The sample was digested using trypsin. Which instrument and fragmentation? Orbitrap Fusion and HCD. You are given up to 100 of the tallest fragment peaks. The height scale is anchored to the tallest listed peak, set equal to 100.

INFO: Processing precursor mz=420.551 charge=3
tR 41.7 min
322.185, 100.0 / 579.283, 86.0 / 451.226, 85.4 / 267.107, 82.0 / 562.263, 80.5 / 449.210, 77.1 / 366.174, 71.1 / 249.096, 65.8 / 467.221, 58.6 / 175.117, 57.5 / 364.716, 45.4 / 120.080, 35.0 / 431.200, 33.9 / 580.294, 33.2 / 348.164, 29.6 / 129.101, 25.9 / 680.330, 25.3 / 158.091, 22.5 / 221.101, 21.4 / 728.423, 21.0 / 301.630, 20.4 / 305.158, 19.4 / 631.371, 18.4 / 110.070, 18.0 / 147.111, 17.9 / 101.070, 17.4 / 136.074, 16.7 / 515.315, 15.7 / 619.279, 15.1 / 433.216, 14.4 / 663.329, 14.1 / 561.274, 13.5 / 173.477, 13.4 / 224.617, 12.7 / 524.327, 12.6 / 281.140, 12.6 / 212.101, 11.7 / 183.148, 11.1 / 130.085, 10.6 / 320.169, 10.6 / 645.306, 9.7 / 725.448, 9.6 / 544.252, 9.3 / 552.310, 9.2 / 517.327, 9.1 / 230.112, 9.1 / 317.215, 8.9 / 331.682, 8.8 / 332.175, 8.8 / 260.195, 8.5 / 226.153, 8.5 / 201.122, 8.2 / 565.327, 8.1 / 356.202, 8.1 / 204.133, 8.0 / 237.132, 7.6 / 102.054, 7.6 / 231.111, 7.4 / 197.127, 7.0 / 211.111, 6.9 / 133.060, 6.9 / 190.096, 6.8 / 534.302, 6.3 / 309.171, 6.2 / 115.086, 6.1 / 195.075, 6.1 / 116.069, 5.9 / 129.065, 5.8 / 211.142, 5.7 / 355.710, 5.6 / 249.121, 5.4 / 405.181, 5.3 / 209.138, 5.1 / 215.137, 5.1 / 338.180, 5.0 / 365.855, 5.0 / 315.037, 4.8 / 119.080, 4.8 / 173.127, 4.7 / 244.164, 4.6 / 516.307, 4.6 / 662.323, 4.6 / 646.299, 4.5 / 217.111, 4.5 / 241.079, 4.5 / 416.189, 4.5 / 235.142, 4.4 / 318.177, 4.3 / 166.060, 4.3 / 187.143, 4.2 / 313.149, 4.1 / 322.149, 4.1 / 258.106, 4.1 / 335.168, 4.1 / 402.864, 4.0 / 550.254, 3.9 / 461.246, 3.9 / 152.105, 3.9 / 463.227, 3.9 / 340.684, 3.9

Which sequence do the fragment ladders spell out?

The neutral mass calculated from the precursor m/z 420.551 and charge 3+ is 1258.631 Da.

From the C-terminus, the y series, with water plus one proton (19.018) as its origin:
y1 175.117: +156.099 = R
y2 322.185: +147.068 = F
y3 451.226: +129.041 = E
y4 579.283: +128.057 = Q
y5 680.330: +101.047 = T
Step from the last y ion to MH+: 579.31 = a gap, not read here

We read the b series from the N-terminus, starting from a proton (1.007):
b2 267.107: +266.100 = a gap that may be E + H (this step gives no order)
b3 366.174: +99.067 = V
b4 467.221: +101.047 = T

Joining the ladders at b 467.221 and y 680.330: 113.09 = L/I

The steps fix <266.100>VTLTQEFR, where a mass stands for residues that they leave open. Leu and Ile weigh the same, so both are written L.

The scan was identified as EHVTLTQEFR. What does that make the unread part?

266.100 Da is EH, whose residues add up to 266.102.
Peptide mass: 1258.631 Da (calculated).

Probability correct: 0.99
Interpreted peaks:
101.070: Q immonium
102.054: a1
110.070: H immonium
120.080: F immonium
158.091: y1-NH3
173.127: internal-VT-CO
175.117: y1
187.143: internal-TL-CO
197.127: internal-TL-H2O
201.122: internal-VT
209.138: internal-HV-CO
212.101: internal-TQ-H2O
215.137: internal-TL
217.111: y3-H2O++
230.112: internal-TQ
237.132: internal-HV
249.096: b2-H2O
258.106: internal-QE
267.107: b2
281.140: y4-H2O++
305.158: y2-NH3
322.185: y2
332.175: b6-H2O++
338.180: a3
348.164: b3-H2O
366.174: b3
433.216: y3-H2O
449.210: b4-H2O
451.226: y3
467.221: b4
561.274: y4-H2O
562.263: y4-NH3
579.283: y4
662.323: y5-H2O
680.330: y5